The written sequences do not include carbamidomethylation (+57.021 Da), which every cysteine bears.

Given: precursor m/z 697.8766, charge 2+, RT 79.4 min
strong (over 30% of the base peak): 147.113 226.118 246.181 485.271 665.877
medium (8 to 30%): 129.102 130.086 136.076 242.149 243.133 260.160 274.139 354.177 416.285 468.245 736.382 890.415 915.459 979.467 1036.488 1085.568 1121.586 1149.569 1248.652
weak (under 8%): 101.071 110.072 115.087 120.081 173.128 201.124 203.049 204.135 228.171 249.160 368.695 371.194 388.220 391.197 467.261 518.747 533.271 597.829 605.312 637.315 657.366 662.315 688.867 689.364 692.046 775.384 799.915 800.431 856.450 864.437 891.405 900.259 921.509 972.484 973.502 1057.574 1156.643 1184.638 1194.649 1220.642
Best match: RFSM[Oxidation]VVQDGIVK (99%)
Cleavages seen: 7 of 11; Taxon: Homo sapiens; Observed mass: 1393.739 Da; Stretches of unproven order: R1-V5
Peaks accounted for: 101.071 -> imm. Q; 120.081 -> imm. F; 129.102 -> y1-H2O+; 130.086 -> y1-NH3+; 147.113 -> y1+; 228.171 -> y2-H2O+; 246.181 -> y2+; 368.695 -> b6++; 416.285 -> y4+; 518.747 -> b9++; 637.315 -> b5+; 665.877 -> p-CH4SO++; 688.867 -> p-H2O++; 689.364 -> p-NH3++; 736.382 -> b6+; 864.437 -> b7+; 972.484 -> b9-CH4SO+; 979.467 -> b8+; 1036.488 -> b9+; 1085.568 -> b10-CH4SO+; 1149.569 -> b10+; 1184.638 -> b11-CH4SO+; 1220.642 -> y11-H2O+; 1248.652 -> b11+

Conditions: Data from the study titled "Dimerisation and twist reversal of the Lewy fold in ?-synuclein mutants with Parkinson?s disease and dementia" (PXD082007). The biological source of the sample is Homo sapiens. Recorded for this sample: material: brain; extract: sarkosyl-insoluble fraction; method: label-free LC-MS/MS, Q Exactive Plus. Peptides were produced with trypsin as the protease. The experiment used HCD for fragmentation.